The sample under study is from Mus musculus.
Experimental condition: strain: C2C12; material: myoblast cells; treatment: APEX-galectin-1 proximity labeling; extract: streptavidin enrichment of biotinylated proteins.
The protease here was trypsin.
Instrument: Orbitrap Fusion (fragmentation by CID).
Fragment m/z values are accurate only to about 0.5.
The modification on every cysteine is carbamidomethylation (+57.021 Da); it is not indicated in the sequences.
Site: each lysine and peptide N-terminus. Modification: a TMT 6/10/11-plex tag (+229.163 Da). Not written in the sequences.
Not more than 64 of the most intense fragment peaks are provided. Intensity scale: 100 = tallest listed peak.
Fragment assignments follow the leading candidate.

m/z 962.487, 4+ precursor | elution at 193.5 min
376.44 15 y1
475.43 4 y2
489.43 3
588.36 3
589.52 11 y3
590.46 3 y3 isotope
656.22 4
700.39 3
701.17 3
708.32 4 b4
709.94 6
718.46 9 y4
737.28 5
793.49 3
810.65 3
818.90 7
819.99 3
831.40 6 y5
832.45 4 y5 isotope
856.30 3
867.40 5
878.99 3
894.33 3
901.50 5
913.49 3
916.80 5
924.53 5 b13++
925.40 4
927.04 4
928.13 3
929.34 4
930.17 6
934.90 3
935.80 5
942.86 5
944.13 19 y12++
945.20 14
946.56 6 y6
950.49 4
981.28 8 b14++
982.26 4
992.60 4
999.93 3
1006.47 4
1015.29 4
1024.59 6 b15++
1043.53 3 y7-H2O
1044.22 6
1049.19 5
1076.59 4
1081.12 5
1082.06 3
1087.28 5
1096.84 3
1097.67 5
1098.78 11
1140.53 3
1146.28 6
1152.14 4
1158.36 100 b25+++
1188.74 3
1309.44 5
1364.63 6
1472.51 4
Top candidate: AEDYPIDLYYLM[+15.9949]DLSYSMKDDLENVK [99%]
PTMs: oxidation on M12
Explained intensity: 48%
Bonds covered: 10 of 25
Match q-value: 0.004
Species: Mus musculus
Order taken from the database: A1-Y4, P5-D13, Y16-D20